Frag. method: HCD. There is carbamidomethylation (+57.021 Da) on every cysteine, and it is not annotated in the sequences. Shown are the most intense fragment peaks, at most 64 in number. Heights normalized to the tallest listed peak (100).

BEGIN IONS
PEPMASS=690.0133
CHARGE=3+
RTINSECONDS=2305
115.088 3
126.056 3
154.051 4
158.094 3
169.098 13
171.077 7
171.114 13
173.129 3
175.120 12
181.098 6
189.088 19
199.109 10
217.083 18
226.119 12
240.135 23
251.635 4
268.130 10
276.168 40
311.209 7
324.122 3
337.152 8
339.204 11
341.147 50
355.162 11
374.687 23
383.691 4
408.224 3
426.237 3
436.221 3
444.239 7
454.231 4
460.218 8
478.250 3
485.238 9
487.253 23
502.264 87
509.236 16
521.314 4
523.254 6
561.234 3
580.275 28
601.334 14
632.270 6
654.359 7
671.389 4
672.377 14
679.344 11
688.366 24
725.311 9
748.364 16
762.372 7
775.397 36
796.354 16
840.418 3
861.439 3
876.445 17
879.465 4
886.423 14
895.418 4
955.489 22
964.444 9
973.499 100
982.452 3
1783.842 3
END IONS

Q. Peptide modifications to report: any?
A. No, none to report.

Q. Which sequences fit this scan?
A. SEPQDPAAVSLPTSSVPETR [confident]

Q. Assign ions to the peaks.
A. y1 at 175.120, y2 at 276.168, y4 at 502.264, y4^2 at 251.635, y5 at 601.334, y6 at 688.366, y7 at 775.397, y8 at 876.445, y9 at 973.499, y9^2 at 487.253, b2 at 217.083, b7 at 725.311, b8 at 796.354, b9 at 895.418, b10 at 982.452, y1-17 at 158.094, y4-17 at 485.238, y9-18 at 955.489, y9-18^2 at 478.250, b10-18 at 964.444, a2 at 189.088, int PA at 169.098, int AV at 171.114, int PT-18 at 181.098, int PT at 199.109, int PQ at 226.119, int PAA at 240.135, int EPQ-18 at 337.152, int PAAV at 339.204, int PQD at 341.147, int EPQ at 355.162, int PAAVS at 426.237, int PQDPA at 509.236, int PQDPAA at 580.275